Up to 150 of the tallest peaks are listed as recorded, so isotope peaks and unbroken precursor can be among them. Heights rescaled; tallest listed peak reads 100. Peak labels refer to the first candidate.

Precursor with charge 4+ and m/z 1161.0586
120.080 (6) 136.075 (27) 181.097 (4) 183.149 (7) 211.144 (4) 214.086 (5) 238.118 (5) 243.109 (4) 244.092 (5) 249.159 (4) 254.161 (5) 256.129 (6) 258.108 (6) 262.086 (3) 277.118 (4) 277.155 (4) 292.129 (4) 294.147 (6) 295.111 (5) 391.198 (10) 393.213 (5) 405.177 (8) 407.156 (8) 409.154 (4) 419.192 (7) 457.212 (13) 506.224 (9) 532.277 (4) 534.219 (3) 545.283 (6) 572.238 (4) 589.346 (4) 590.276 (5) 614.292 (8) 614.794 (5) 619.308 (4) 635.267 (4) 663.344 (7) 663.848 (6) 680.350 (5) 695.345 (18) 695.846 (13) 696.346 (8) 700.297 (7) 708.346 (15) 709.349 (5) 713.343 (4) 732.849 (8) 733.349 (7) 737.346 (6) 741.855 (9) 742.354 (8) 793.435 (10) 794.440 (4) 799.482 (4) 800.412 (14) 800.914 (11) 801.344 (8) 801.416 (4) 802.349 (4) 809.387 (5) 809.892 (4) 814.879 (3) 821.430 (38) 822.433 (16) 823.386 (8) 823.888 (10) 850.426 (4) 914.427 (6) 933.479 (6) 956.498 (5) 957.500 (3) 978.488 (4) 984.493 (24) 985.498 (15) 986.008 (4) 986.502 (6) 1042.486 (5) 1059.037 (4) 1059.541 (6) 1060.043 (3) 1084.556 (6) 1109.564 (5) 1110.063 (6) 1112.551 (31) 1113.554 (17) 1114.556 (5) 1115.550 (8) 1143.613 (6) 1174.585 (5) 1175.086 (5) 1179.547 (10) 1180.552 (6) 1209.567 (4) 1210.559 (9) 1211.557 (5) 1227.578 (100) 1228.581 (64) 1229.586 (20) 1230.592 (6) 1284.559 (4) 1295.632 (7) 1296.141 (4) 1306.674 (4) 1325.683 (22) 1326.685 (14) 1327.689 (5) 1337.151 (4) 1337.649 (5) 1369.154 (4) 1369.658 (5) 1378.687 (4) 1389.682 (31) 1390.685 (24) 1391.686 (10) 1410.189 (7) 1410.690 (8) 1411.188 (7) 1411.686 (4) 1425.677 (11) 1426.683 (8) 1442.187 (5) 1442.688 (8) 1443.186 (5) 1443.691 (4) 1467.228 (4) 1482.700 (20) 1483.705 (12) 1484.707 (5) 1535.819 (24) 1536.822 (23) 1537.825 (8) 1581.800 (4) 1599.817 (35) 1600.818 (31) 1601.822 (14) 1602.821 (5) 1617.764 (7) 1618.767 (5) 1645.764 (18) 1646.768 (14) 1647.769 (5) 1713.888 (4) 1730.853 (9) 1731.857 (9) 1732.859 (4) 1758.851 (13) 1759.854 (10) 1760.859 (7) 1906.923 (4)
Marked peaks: b9 (1227.578); b9 M+1 (1228.581); b6 (821.430); y14 (1599.817); b8 (1112.551); y14 M+1 (1600.818); y12 (1389.682); imm Y (136.075); b7 (984.493); y12 M+1 (1390.685); y14-CH4SO (1535.819); y14-CH4SO M+1 (1536.822); y12-CH4SO (1325.683); b9 M+2 (1229.586); b12 (1482.700); b13 (1645.764); y12 2+ (695.345); b8 M+1 (1113.554); b6 M+1 (822.433); b5 (708.346); b7 M+1 (985.498); y14 2+ (800.412); y12-CH4SO M+1 (1326.685); y14 M+2 (1601.822); b13 M+1 (1646.768); y12 2+ M+1 (695.846); b14 (1758.851); y3 (457.212); b12 M+1 (1483.705); y14 2+ M+1 (800.914); b11 (1425.677); b14 M+1 (1759.854); b13 2+ M+1 (823.888); y10 (1179.547); a6 (793.435); y12 M+2 (1391.686); int(QETF) (506.224); a14 M+1 (1731.857); b9-NH3 (1210.559); a14 (1730.853); b12 2+ (741.855); y14-CH4SO M+2 (1537.825); b12 2+ M+1 (742.354); y24-CH4SO 2+ M+1 (1410.690); y10-CH4SO (1115.550); b13 2+ (823.386); y7 (801.344); int(YQD) (407.156); b12-H2O 2+ (732.849); b9 2+ (614.292); y12 2+ M+2 (696.346); int(FEQ) (405.177); b11 M+1 (1426.683); y24 2+ M+1 (1442.688); b14 M+2 (1760.859); y12-CH4SO 2+ (663.344); b26-H2O 2+ (1617.764); b12-H2O 2+ M+1 (733.349); int(PTGY) (419.192); y6 (700.297); y24-CH4SO 2+ (1410.189); y24-CH4SO 2+ M+2 (1411.188); int(IP-CO) (183.149); y8 (914.427); imm F (120.080); a8 (1084.556); y18 2+ M+1 (1059.541); y19 2+ M+1 (1110.063); y7-CH4SO (737.346); b7 M+2 (986.502); b9 M+3 (1230.592); b4 (545.283); y12-CH4SO 2+ M+1 (663.848); y2 (294.147); y10 M+1 (1180.552); int(QE) (258.108); int(PTG) (256.129); y9 (1042.486); b2 (254.161); int(PTG-H2O) (238.118); a7 (956.498); y19 2+ (1109.564); y3-CH4SO (393.213); b13 M+2 (1647.769); y24 2+ M+2 (1443.186); y24 2+ (1442.187); y10 2+ (590.276); y12-CH4SO M+2 (1327.689); int(FM[Oxidation]) (295.111); b12 M+2 (1484.707); b9-NH3 M+1 (1211.557); b5 M+1 (709.349); a5 (680.350); y14 M+3 (1602.821); b8 M+2 (1114.556); int(QD) (244.092); b9 2+ M+1 (614.794); y9-CH4SO (978.488); int(PTGYI) (532.277); int(FM[Oxidation]N) (409.154); y18 2+ (1059.037); a6 M+1 (794.440); int(YQ) (292.129); y24-CH4SO 2+ M+3 (1411.686); b11 2+ (713.343); int(PLHQI) (589.346); y24 2+ M+3 (1443.691); int(YL) (277.155); b9-H2O (1209.567); y8-CH4SO (850.426); y2-NH3 (277.118); y14 2+ M+2 (801.416); y7 M+1 (802.349); int(IP) (211.144); y4 (572.238); y14-H2O (1581.800); a14 M+2 (1732.859); int(NQ) (243.109); int(YL-CO) (249.159); b13-NH3 2+ (814.879); y18 2+ M+2 (1060.043); a7 M+1 (957.500); int(M[Oxidation]N) (262.086)
Possible identities: {"RPYQYLYQDPTGYIFM[Oxidation]NQETFEQIPIPLHQITGADYM[Oxidation]K": "confident, 99%"}
Modified residues: oxidation on M16 and oxidation on M37; Formula: C213H310N50O63S2; Explained intensity: 91%; Bond coverage: 23 of 37; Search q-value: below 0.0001; Taxon: Prevotella intermedia; Neutral mass: 4640.205 Da; Residues whose order the peaks leave open: R1-P2, Y3-Q4, P10-T11, F15-E19, F21-I24, P25-I26, P27-L28, G33-A34, M37-K38

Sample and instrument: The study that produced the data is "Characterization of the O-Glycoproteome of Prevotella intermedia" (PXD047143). The sample derives from Prevotella intermedia ATCC 25611 = DSM 20706. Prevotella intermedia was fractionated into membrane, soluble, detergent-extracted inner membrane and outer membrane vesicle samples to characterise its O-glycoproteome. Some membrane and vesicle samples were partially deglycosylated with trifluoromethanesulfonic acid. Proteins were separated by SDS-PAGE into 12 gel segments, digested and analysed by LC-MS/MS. Recorded for this sample: strain: ATCC 25611. The digesting enzyme was trypsin. Mass spectrometer: Orbitrap Fusion Lumos.